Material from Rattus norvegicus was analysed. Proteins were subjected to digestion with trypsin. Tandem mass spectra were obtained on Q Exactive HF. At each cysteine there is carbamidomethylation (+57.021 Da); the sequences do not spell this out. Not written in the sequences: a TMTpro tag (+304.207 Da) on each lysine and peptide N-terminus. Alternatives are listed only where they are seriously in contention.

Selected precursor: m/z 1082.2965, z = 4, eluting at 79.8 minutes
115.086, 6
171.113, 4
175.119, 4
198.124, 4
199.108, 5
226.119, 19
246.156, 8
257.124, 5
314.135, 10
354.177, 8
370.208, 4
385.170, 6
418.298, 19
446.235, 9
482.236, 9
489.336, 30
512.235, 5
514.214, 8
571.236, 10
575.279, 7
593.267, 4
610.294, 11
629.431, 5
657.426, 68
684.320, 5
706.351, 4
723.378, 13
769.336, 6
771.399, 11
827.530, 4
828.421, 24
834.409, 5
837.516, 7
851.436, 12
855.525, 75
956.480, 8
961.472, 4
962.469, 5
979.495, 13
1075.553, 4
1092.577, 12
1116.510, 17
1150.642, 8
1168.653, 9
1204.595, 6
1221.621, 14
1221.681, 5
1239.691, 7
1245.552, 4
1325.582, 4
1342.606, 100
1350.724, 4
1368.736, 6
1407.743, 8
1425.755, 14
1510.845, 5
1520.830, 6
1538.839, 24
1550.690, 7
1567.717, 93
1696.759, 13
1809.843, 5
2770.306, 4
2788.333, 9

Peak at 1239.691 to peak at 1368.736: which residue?
Measured gap 129.045 versus residue mass 129.043: a match to glutamate (E).

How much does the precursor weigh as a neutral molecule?
It is 4325.157 Da, since (m/z − 1.00728) × 4 gives that value.

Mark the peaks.
175.119 = y1, 246.156 = y2, 446.235 = y4, 575.279 = y5, 771.399 = y7, 828.421 = y8, 956.480 = y9, 1116.510 = y10, 1245.552 = y11, 1342.606 = y12, 1567.717 = y14, 1696.759 = y15, 1809.843 = y16, 2788.333 = y24, 418.298 = b1, 489.336 = b2, 657.426 = b4, 855.525 = b6, 1168.653 = b9, 1239.691 = b10, 1368.736 = b11, 1425.755 = b12, 1538.839 = b13, 1325.582 = y12-17, 1550.690 = y14-17, 2770.306 = y24-18, 837.516 = b6-18, 1150.642 = b9-18, 1221.681 = b10-18, 1350.724 = b11-18, 1407.743 = b12-18, 1520.830 = b13-18, 629.431 = a4, 827.530 = a6, 1510.845 = a13, 171.113 = int GL, 198.124 = int PQ-28, 199.108 = int PT, 226.119 = int PQ, 257.124 = int QQ, 314.135 = int PTD, 354.177 = int PQQ, 370.208 = int QQL, 385.170 = int PTDA, 482.236 = int PQQQ, 512.235 = int PTPTD, 514.214 = int PTDAE, 571.236 = int PTDAEG, 610.294 = int PQQQQ, 723.378 = int PQQQQL

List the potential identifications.
IAPAPTPTDAEGLPQQQQLQQLEPQPECQGPVEAEAR (confidence 0.99)

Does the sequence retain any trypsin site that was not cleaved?
No missed cleavages.

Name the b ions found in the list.
b1, b2, b4, b6, b9, b10, b11, b12 and b13.